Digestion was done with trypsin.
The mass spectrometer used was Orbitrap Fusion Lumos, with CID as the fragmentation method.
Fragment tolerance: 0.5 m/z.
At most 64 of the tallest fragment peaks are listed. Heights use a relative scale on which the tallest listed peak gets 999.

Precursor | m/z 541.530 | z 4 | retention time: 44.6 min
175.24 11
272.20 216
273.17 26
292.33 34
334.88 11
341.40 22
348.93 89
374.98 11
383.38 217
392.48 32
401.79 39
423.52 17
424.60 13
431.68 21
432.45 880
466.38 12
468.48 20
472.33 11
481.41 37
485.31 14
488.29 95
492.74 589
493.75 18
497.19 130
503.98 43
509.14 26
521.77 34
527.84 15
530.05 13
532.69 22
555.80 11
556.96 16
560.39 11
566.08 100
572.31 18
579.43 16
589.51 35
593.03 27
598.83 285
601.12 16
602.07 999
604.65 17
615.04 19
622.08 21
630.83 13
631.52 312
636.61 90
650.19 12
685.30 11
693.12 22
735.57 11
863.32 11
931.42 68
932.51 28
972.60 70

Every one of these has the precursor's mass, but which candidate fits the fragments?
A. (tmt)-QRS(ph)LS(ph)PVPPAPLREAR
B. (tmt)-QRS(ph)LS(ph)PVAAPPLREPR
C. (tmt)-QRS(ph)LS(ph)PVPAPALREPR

Selected: B, (tmt)-QRS(ph)LS(ph)PVAAPPLREPR. How many b and y ions does each candidate match? 10 for A, 16 for B and 12 for C.

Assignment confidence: almost certain
Matched peaks: [(272.20, "y2+"), (292.33, "b3-H3PO4++"), (341.40, "b3++"), (348.93, "b4-H3PO4++"), (383.38, "y3-H2O+"), (401.79, "y11+++"), (432.45, "b5-H3PO4++"), (497.19, "b2-NH3+"), (503.98, "y9++"), (566.08, "b8-H3PO4++"), (593.03, "y11-H2O++"), (598.83, "b14-H3PO4+++"), (602.07, "y11++"), (631.52, "b14+++"), (636.61, "y12-H3PO4++"), (693.12, "y13-H3PO4++")]